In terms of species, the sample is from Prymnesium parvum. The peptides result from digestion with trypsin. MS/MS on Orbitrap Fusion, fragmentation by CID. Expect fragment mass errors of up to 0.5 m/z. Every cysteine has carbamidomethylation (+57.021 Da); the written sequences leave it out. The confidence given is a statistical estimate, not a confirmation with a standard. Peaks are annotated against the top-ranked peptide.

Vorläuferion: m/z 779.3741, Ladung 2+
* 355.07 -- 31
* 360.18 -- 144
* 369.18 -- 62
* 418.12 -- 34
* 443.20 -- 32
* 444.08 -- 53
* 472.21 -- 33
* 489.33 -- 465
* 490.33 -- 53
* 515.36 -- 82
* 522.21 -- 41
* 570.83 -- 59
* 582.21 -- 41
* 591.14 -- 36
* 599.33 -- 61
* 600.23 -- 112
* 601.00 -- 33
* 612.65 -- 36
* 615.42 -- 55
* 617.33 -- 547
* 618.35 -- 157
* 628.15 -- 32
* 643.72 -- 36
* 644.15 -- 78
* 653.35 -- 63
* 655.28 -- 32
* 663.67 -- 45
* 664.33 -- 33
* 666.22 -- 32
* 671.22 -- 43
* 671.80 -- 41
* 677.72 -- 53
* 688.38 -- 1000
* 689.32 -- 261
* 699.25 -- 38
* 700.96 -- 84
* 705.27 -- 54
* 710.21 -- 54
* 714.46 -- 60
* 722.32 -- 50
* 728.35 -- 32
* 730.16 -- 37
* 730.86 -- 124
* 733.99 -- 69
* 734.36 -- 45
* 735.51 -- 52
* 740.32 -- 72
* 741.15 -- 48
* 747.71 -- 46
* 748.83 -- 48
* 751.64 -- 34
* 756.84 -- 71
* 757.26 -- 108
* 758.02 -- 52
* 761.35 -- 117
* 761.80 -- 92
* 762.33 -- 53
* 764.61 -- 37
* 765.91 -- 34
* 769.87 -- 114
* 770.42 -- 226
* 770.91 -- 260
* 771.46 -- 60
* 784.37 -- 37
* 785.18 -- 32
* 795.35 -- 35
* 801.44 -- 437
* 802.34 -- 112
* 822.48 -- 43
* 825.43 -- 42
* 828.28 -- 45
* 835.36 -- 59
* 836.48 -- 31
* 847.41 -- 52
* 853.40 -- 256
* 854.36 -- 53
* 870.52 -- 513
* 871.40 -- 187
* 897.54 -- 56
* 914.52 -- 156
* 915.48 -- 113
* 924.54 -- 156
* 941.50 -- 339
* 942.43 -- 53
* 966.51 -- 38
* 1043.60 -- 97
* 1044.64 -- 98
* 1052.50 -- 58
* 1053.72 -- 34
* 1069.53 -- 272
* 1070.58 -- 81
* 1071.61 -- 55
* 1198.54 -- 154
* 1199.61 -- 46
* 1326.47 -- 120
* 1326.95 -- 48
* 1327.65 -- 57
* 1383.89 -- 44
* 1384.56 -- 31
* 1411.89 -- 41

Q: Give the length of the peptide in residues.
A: Length: 14 residues.

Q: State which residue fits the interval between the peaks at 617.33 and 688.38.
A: With a residue mass of 71.04, alanine (A) matches the gap of 71.05.

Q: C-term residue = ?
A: Arginine, i.e. R.

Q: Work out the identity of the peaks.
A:
m/z 360.18: y3 +QGR
m/z 489.33: y4 +E
m/z 617.33: y5 +Q
m/z 688.38: y6 +A
m/z 801.44: y7 +L
m/z 914.52: y8 +L
m/z 1043.60: y9 +E
m/z 515.36: b5
m/z 757.26: b7 +EL
m/z 870.52: b8 +L
m/z 941.50: b9 +A
m/z 1069.53: b10 +Q
m/z 1198.54: b11 +E
m/z 472.21: y4-NH3
m/z 599.33: y5-H2O
m/z 600.23: y5-NH3
m/z 784.37: y7-NH3
m/z 897.54: y8-NH3
m/z 369.18: b4-NH3
m/z 740.32: b7-NH3
m/z 853.40: b8-NH3
m/z 924.54: b9-NH3
m/z 1052.50: b10-NH3
m/z 770.42: parent-H2O^2
m/z 490.33: y4 M+1
m/z 618.35: y5 M+1
m/z 689.32: y6 M+1
m/z 802.34: y7 M+1
m/z 854.36: b8-NH3 M+1
m/z 871.40: b8 M+1
m/z 915.48: y8 M+1
m/z 942.43: b9 M+1
m/z 1070.58: b10 M+1
m/z 1199.61: b11 M+1

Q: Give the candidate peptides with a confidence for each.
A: AAENEELLAQEQGR
Probability: 99%

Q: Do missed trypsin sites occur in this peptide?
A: Zero.